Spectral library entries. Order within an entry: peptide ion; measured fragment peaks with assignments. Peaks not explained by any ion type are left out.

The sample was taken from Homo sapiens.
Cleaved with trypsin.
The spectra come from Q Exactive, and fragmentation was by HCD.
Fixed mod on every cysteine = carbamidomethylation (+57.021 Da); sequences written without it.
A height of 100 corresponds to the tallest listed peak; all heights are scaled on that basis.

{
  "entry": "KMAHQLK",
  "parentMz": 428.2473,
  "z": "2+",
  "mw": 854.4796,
  "mz_values": [101.108,110.071,129.102,130.086,147.113,209.103,242.186,260.197,266.124,290.139,298.652,337.161,340.144,370.245,371.227,388.254,419.731,450.244,468.202,468.239,525.314,579.272,596.296,596.349,709.379,727.390],
  "intensity_values": [4.9,13.4,100.0,16.0,25.3,9.9,4.9,38.5,11.2,8.7,9.0,17.1,8.7,6.0,8.4,11.5,10.4,6.3,15.9,9.6,13.7,5.2,5.2,37.9,8.4,52.1],
  "assignment": ["a1","imm H","y1-H2O","y1-NH3","y1","int(AH)","y2-H2O","y2","int(HQ)","b5-NH3^2","b5^2","int(AHQ)","int(MAH)","y3-H2O","y3-NH3","y3","parent-NH3^2","int(AHQL)","int(MAHQ)","b4","y4","b5-NH3","b5","y5","b6","y6"]
}
Assignment confidence: 0.99

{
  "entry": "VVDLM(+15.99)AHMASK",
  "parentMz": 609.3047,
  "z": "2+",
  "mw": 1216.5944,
  "mz_values": [129.102,130.086,147.113,171.149,199.144,234.145,305.181,314.171,340.143,376.153,396.179,420.722,436.222,452.721,478.236,510.235,527.771,556.252,559.769,573.280,577.305,644.317,727.353,782.383,791.351,840.436,904.436,955.464,984.463,1001.446,1019.462,1054.533,1118.529],
  "intensity_values": [14.4,7.4,12.6,100.0,29.7,13.6,10.9,34.3,4.7,4.4,4.8,5.1,16.2,11.4,9.5,18.5,10.1,4.0,13.7,16.3,10.1,25.9,18.3,4.3,25.8,11.1,16.7,52.7,4.0,6.9,61.8,6.2,7.2],
  "assignment": ["y1-H2O","y1-NH3","y1","a2","b2","y2","y3","b3","int(AHM)","int(DLM(+15.99))","y7^2","y8-CH4SO^2","y4","y8^2","y9-CH4SO^2","y9^2","y10-CH4SO^2","y5-NH3","y10^2","y5","parent-CH4SO^2","y6","y7-CH4SO","b7","y7","y8-CH4SO","y8","y9-CH4SO","b9","y9-H2O","y9","y10-CH4SO","y10"]
}
Assignment confidence: 0.99

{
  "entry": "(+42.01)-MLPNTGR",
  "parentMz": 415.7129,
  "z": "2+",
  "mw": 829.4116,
  "mz_values": [104.053,146.063,174.058,175.119,212.103,232.140,263.640,264.131,272.645,313.150,329.187,333.187,430.203,447.230,527.256,544.282,657.365],
  "intensity_values": [3.9,5.9,4.6,4.2,5.2,2.1,2.7,7.4,36.6,2.2,2.4,7.5,6.1,24.4,6.4,100.0,9.3],
  "assignment": ["imm M","a1","b1","y1","int(PN)","y2","y5-H2O^2","y5-NH3^2","y5^2","int(PNT)","y6^2","y3","y4-NH3","y4","y5-NH3","y5","y6"]
}
Assignment confidence: 0.99